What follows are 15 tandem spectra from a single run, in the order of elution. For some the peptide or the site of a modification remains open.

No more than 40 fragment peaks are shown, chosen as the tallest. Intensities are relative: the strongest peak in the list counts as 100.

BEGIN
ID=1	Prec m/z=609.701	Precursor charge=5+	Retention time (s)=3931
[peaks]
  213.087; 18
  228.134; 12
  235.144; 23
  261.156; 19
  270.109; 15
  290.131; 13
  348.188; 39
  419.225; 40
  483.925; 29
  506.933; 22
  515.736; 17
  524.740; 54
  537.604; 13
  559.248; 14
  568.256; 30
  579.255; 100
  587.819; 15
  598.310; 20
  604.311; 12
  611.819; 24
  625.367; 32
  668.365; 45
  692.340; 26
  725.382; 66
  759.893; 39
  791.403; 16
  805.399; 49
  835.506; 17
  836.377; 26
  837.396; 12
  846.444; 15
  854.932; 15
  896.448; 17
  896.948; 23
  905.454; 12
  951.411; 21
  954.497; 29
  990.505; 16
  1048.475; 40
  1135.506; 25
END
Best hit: LKTNHIGHTGYLNC[Carbamidomethyl]VTVSPDGSLC[Carbamidomethyl]ASGGK at M+1
Confidence: 99%
Lower-ranked matches: none
Annotated peaks: internal PD 213.09 | internal LN 228.13 | y3 261.16 | internal PDG 270.11 | y6^2+ 290.13 | y4 348.19 | y5 419.23 | b13^3+ 483.93 | y11-H2O^2+ 515.74 | y11^2+ 524.74 | y12-H2O^2+ 559.25 | y12^2+ 568.26 | y6 579.26 | b11^2+ 611.82 | b12^2+ 668.37 | y7 692.34 | b13^2+ 725.38 | b14^2+ 805.40 | b15^2+ 854.93 | b16-H2O^2+ 896.45 | b16-NH3^2+ 896.95 | b16^2+ 905.45 | y10 951.41 | y11 1048.48 | y12 1135.51

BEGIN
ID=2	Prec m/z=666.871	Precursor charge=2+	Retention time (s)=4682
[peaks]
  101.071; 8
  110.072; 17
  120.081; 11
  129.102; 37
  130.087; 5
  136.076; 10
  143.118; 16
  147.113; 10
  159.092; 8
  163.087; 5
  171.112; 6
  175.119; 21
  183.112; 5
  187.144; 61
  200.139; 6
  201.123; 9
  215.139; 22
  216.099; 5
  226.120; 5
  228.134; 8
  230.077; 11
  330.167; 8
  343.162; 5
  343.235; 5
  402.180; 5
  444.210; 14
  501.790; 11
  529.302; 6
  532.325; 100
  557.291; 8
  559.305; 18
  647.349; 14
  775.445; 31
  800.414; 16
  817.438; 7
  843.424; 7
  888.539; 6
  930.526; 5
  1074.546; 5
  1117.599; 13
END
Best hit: TLDNIKDPLFR at M+1
Confidence: 99%
Lower-ranked matches: none
Annotated peaks: immonium F 120.08 | y1 175.12 | a2 187.14 | internal NI-CO 200.14 | b2 215.14 | internal NI 228.13 | internal DN 230.08 | b3 330.17 | internal LDN 343.16 | b4 444.21 | y8^2+ 501.79 | a5 529.30 | y4 532.33 | b5 557.29 | y9^2+ 559.31 | y5 647.35 | y6 775.45 | b7 800.41 | y7 888.54 | y9 1117.60

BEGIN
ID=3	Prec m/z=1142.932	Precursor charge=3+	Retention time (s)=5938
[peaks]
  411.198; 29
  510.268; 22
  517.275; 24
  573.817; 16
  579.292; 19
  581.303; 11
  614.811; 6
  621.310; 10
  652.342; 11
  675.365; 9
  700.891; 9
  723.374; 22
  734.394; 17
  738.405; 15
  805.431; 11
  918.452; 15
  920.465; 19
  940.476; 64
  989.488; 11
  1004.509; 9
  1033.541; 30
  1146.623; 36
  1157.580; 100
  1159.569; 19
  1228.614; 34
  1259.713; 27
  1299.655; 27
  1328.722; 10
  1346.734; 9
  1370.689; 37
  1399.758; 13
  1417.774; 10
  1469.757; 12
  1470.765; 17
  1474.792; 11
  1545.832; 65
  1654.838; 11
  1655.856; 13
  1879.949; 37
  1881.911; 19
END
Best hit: ALQGHNIADLILSAGAPGAGGAVAAAPAAGGEAKAEEK at M+2
Confidence: 99%
Lower-ranked matches: none
Annotated peaks: internal PGAGGA 411.20 | b10^2+ 517.28 | b11^2+ 573.82 | y12^2+ 579.29 | y13^2+ 614.81 | b6 621.31 | y6 675.37 | b7 734.39 | b8 805.43 | y9 918.45 | b9 920.47 | y22^2+ 940.48 | y10 989.49 | y24^2+ 1004.51 | b10 1033.54 | b11 1146.62 | y12 1157.58 | y13 1228.61 | b12 1259.71 | y14 1299.66 | b13-H2O 1328.72 | b13 1346.73 | y15 1370.69 | b14-H2O 1399.76 | b14 1417.77 | y16 1469.76 | y16 13C 1470.77 | b15 1474.79 | b16 1545.83 | y19 1654.84 | y22 1879.95

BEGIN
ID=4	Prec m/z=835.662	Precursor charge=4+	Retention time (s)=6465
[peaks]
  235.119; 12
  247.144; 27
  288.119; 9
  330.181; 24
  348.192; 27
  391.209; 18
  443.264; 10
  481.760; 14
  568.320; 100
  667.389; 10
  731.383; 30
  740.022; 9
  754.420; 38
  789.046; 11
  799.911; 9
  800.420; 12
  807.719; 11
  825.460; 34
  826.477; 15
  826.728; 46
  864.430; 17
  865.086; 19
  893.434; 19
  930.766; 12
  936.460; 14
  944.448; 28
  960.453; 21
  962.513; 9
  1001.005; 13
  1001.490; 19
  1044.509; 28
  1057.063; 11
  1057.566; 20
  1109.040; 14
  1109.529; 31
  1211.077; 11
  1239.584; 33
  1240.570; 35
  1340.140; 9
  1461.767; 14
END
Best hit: VFTLAESLGGFESLC[Carbamidomethyl]EHPAVMTHASVPPAQR at M+1
Confidence: 99%
Lower-ranked matches: none
Annotated peaks: internal HP 235.12 | b2 247.14 | internal AES 288.12 | b3-H2O 330.18 | b3 348.19 | b4-H2O 443.26 | y9^2+ 481.76 | y5 568.32 | y6 667.39 | y14^2+ 731.38 | y7 754.42 | y15^2+ 799.91 | y15^2+ 13C 800.42 | y22^3+ 807.72 | y8 825.46 | y23^3+ 826.73 | y16^2+ 864.43 | y25^3+ 893.43 | y26^3+ 936.46 | y17^2+ 944.45 | y9 962.51 | y18^2+ 1001.01 | y19^2+ 1044.51 | y20^2+ 1109.04 | y22^2+ 1211.08 | y23^2+ 1239.58 | y14 1461.77

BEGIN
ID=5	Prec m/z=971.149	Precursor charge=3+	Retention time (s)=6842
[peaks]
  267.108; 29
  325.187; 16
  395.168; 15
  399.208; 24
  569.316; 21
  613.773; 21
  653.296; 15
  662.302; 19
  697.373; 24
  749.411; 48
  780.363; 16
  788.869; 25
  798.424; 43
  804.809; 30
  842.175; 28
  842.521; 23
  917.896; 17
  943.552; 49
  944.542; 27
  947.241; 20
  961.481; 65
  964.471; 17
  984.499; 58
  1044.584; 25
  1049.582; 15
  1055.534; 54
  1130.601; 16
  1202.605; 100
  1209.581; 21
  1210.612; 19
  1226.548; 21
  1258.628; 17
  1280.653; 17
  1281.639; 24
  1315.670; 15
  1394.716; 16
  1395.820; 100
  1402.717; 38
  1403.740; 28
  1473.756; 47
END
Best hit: EHQKGNETSTNPIASIFAWTQGLSHR at M+2
Confidence: 99%
Lower-ranked matches: none
Annotated peaks: b2 267.11 | internal NPI 325.19 | b3 395.17 | y3 399.21 | y5 569.32 | b11^2+ 613.77 | b12-H2O^2+ 653.30 | b12^2+ 662.30 | y6 697.37 | b15-H2O^2+ 788.87 | y7 798.42 | precursor-H2O^3+ 964.47 | y8 984.50 | y9 1055.53 | y10 1202.61 | b11 1226.55 | y11 1315.67 | y12 1402.72 | y13 1473.76

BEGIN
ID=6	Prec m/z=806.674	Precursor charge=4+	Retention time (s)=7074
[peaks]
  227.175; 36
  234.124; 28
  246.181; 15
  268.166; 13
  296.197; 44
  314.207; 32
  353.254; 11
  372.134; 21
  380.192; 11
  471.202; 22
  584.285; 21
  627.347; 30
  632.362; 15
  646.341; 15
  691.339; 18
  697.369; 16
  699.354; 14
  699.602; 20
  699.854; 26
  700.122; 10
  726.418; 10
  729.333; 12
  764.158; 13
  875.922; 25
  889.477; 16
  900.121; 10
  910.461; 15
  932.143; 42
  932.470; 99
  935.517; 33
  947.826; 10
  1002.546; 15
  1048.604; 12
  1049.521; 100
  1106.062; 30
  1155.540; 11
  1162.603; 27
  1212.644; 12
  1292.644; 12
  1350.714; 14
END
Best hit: LLSLPN[Deamidated]C[Carbamidomethyl]VILPHIGSAEDATRTEMATLAAR at M+2
Confidence: 60%
Lower-ranked matches: LLSLPNC[Carbamidomethyl]VILPHIGSAEDATRTEMATLAAR at M+3 (confidence 25%)
Annotated peaks, taking the likeliest candidate: b2 227.18 | b3-H2O 296.20 | b3 314.21 | y17^3+ 584.29 | y12^2+ 646.34 | y17^2+ 875.92 | y25^3+ 900.12 | y18^2+ 932.47 | y20^2+ 1049.52 | y21^2+ 1106.06 | y22^2+ 1162.60

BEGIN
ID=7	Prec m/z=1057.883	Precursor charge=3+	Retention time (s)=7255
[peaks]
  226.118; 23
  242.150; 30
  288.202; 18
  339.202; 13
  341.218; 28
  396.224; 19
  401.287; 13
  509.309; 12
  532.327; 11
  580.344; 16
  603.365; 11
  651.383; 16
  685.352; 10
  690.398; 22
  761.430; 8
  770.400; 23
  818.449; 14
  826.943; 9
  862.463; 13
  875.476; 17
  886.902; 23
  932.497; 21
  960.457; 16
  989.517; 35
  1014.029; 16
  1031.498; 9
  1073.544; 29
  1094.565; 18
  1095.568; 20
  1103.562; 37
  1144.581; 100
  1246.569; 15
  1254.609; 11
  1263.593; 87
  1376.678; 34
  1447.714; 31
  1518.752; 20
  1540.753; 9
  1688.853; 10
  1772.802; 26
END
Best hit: LISHMTYNLAPGALGLAAIC[Carbamidomethyl]NGGGGASAMILR at M+1
Confidence: 99%
Lower-ranked matches: none
Annotated peaks: internal APG 226.12 | internal GAL 242.15 | y2 288.20 | internal LAPG 339.20 | internal NLAP 396.22 | y3 401.29 | internal PGALGL 509.31 | y4 532.33 | y5 603.37 | b13^2+ 685.35 | y6 690.40 | y7 761.43 | b15^2+ 770.40 | y8 818.45 | b16^2+ 826.94 | b17^2+ 862.46 | y9 875.48 | y10 932.50 | b8 960.46 | y11 989.52 | y22^2+ 1014.03 | b9 1073.54 | y12 1103.56 | b10 1144.58 | y13-NH3 1246.57 | y13 1263.59 | y14 1376.68 | y15 1447.71 | y16 1518.75 | y18 1688.85

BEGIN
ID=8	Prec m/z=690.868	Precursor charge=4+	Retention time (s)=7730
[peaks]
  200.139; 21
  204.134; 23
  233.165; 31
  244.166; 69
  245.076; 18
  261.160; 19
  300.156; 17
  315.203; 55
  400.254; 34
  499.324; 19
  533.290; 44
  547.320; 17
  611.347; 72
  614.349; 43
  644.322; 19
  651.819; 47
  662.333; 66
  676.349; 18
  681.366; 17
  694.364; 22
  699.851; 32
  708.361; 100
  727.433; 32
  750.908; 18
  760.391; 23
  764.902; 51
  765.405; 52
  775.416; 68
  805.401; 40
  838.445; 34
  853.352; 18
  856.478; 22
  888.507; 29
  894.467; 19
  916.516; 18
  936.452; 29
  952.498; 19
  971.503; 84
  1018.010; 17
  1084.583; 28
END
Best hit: KAFEEAEKNSPAIIFIDEIDAIAPK at M+1
Confidence: 99%
Lower-ranked matches: none
Annotated peaks: b2 200.14 | internal IF-CO 233.17 | y2 244.17 | internal DE 245.08 | internal IF 261.16 | internal IDA 300.16 | y3 315.20 | y5 499.32 | y6 614.35 | b12^2+ 651.82 | b13-NH3^2+ 699.85 | b13^2+ 708.36 | y7 727.43 | b14^2+ 764.90 | b14^2+ 13C 765.41 | b15^2+ 838.45 | y8 856.48 | b17^2+ 952.50 | y9 971.50 | y10 1084.58

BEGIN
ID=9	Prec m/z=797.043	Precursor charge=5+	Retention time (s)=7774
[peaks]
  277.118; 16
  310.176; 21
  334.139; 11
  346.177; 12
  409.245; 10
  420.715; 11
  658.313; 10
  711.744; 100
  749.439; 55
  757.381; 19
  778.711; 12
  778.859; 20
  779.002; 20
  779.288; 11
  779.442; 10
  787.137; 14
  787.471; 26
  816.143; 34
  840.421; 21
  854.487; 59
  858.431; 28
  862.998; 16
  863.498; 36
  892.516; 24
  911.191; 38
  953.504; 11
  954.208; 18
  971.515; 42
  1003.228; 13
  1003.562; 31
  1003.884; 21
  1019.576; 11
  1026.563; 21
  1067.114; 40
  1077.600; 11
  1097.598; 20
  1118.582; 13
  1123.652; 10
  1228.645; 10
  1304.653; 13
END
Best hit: KEANASGVTLFEGLDSILPPSRPSGLPLRLPLQDVYK at M+3
Confidence: 90%
Lower-ranked matches: none
Annotated peaks: internal FE 277.12 | y2 310.18 | internal FEG 334.14 | y3 409.25 | b9-H2O^2+ 420.72 | b7 658.31 | y19^3+ 711.74 | y20^3+ 749.44 | b8 757.38 | y21^3+ 787.14 | y21^3+ 13C 787.47 | y22^3+ 816.14 | b9-H2O 840.42 | y23^3+ 854.49 | b9 858.43 | y25^3+ 911.19 | b10-H2O 953.50 | y26^3+ 954.21 | b10 971.52 | y27^3+ 1003.23 | y27^3+ 13C 1003.56 | y19^2+ 1067.11 | b11 1118.58 | y20^2+ 1123.65 | b13 1304.65

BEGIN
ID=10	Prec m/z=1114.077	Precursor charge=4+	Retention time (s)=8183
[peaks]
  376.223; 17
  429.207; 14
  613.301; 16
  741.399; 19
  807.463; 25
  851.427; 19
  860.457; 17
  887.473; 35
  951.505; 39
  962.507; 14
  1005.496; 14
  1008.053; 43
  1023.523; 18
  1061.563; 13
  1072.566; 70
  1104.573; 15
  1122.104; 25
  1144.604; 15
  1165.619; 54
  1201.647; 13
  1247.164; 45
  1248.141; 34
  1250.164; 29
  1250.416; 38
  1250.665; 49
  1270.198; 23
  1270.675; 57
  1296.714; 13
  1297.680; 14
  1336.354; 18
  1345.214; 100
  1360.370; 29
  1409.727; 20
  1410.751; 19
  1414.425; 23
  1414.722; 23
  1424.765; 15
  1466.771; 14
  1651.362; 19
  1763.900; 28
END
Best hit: VLYAC[Carbamidomethyl]MLTAKPC[Carbamidomethyl]LLEPVYSVEIQC[Carbamidomethyl]PEIAVGGIYGVLNRR at M+1
Confidence: 90%
Lower-ranked matches: none
Annotated peaks: b3 376.22 | internal PC[Carbamidomethyl]LLE 613.30 | y15^2+ 807.46 | b7 851.43 | y16^2+ 887.47 | y17^2+ 951.51 | b9-H2O 1005.50 | y18^2+ 1008.05 | y19^2+ 1072.57 | y20^2+ 1122.10 | y21^2+ 1165.62 | y22^2+ 1247.16 | y24^2+ 1345.21 | y25^2+ 1409.73 | y29^2+ 1651.36 | b15 1763.90

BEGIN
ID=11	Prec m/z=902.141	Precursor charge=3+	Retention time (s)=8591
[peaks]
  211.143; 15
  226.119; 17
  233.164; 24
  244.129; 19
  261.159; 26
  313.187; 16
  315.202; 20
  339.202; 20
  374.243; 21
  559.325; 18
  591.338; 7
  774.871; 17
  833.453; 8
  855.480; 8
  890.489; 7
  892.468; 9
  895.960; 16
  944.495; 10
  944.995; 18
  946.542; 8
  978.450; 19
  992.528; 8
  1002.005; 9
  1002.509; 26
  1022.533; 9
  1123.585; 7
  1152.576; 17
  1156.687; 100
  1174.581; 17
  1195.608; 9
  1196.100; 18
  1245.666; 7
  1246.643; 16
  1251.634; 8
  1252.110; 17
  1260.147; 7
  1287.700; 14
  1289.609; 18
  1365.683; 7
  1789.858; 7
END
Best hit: [Carbamyl]-VIGMHYFSPVDKMPLLEIITTEK
Confidence: 30%
Lower-ranked matches: none
Annotated peaks: b3 313.19 | y5 591.34 | b13^2+ 774.87 | y7 833.45 | y15-NH3^2+ 855.48 | y8 946.54 | b8 978.45 | y10 1156.69 | b10 1174.58 | y11 1287.70 | b11 1289.61

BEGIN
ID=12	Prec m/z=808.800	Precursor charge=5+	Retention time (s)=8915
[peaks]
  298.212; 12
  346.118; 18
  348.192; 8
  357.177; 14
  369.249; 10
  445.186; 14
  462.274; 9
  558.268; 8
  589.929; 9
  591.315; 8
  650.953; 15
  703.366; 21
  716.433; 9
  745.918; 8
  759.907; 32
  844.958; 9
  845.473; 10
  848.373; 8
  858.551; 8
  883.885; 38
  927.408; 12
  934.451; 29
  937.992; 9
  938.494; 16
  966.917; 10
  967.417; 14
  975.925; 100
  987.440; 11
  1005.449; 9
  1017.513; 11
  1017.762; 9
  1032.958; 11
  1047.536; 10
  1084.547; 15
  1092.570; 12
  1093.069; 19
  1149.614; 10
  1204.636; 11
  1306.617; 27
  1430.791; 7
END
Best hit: C[Carbamidomethyl]NAVLLGDIAHIAGLVAADVIPSPFDYC[Carbamidomethyl]HVC[Carbamidomethyl]TTTTHK at M+3
Confidence: 90%
Lower-ranked matches: none
Annotated peaks: b3 346.12 | internal GDIA 357.18 | b4 445.19 | b5 558.27 | y16^3+ 650.95 | b14^2+ 703.37 | b15^2+ 759.91 | b17^2+ 844.96 | y14^2+ 883.89 | y15^2+ 927.41 | b19^2+ 937.99 | b19^2+ 13C 938.49 | y16-H2O^2+ 966.92 | y16-NH3^2+ 967.42 | y16^2+ 975.93

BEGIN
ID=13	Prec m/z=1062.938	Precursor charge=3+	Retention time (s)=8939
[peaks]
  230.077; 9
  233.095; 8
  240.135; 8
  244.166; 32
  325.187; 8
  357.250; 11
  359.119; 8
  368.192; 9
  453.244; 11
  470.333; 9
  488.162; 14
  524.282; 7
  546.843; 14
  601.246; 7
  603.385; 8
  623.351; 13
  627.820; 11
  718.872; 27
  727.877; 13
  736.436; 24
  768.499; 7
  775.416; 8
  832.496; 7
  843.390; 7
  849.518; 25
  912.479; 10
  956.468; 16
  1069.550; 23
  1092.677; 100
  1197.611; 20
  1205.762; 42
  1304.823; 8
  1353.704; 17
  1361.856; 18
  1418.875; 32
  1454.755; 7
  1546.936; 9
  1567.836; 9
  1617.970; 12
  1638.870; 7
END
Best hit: NDEELNKLLQGVTIAQGGVLPNIQAVLLPK at M+2
Confidence: 99%
Lower-ranked matches: none
Annotated peaks: b2 230.08 | y2 244.17 | internal LPN 325.19 | y3 357.25 | b3 359.12 | internal PNIQ 453.24 | y4 470.33 | b4 488.16 | internal PNIQA 524.28 | y10^2+ 546.84 | b5 601.25 | y11^2+ 603.39 | internal PNIQAV 623.35 | b11^2+ 627.82 | b13-H2O^2+ 718.87 | b13^2+ 727.88 | y7 768.50 | b14-H2O^2+ 775.42 | b7 843.39 | b17^2+ 912.48 | b8 956.47 | b9 1069.55 | y10 1092.68 | b10 1197.61 | y11 1205.76 | y12 1304.82 | b12 1353.70 | y13 1361.86 | y14 1418.88 | b13 1454.76 | y15 1546.94 | b14 1567.84 | y16 1617.97 | b15 1638.87

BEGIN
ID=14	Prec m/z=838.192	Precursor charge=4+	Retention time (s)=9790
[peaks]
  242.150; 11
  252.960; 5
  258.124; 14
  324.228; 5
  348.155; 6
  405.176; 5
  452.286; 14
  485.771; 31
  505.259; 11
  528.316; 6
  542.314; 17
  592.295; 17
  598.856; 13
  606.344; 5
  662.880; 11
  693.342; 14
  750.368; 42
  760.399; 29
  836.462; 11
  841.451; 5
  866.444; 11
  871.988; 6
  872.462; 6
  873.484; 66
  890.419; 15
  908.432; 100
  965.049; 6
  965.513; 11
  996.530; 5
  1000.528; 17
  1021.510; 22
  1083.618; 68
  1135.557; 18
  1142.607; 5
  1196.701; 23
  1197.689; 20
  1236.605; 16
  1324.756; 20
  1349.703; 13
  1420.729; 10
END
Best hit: LLDRFDLPLLQFEAAWALTNIASGTSEQTK at M+1
Confidence: 99%
Lower-ranked matches: none
Annotated peaks: internal LQ 242.15 | internal AW 258.12 | internal LPL 324.23 | internal FEA 348.16 | internal QFE 405.18 | internal PLLQ 452.29 | b8^2+ 485.77 | y4 505.26 | b9^2+ 542.31 | y5 592.30 | b10^2+ 598.86 | b11^2+ 662.88 | y6 693.34 | y7 750.37 | b6 760.40 | b14^2+ 836.46 | y17-NH3^2+ 866.44 | b15^2+ 871.99 | b7 873.48 | y9-H2O 890.42 | y9 908.43 | b17^2+ 1000.53 | y10 1021.51 | b9 1083.62 | y11 1135.56 | b10 1196.70 | y12 1236.61 | b11 1324.76 | y13 1349.70 | y14 1420.73

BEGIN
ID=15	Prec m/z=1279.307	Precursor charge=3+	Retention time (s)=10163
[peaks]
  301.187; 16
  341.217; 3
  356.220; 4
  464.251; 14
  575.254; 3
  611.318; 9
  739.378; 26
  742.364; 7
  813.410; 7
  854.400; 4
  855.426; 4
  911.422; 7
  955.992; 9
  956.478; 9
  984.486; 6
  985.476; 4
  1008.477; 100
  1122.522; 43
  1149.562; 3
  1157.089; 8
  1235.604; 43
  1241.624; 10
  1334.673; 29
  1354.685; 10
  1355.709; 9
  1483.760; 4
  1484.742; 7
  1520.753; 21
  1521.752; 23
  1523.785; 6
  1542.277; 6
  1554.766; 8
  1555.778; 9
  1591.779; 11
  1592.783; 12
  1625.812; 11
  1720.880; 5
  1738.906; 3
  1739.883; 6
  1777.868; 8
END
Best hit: IELWNQAEKELEAALNGFGQAWVLNPGDGAFYGPK at M+3
Confidence: 90%
Lower-ranked matches: IELWNQAEKELEAALN[Deamidated]GFGQAWVLNPGDGAFYGPK at M+2 (confidence 10%)
Annotated peaks, taking the likeliest candidate: y3 301.19 | b3 356.22 | y4 464.25 | y5 611.32 | y7 739.38 | b12^2+ 742.36 | b14^2+ 813.41 | y8 854.40 | b7 855.43 | y9 911.42 | a8 956.48 | b8 984.49 | y10 1008.48 | y11 1122.52 | b21^2+ 1157.09 | y12 1235.60 | b10 1241.62 | y13 1334.67 | b11 1354.69 | b12 1483.76 | y14 1520.75 | y14 13C 1521.75 | b13 1554.77 | b13 13C 1555.78 | y15 1591.78 | y15 13C 1592.78 | b14 1625.81 | b15-H2O 1720.88 | b15 1738.91

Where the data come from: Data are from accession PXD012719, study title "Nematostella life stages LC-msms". Sample: Nematostella vectensis. The digestion used trypsin. Mass spectrometer: Q Exactive. Fragmentation method: HCD.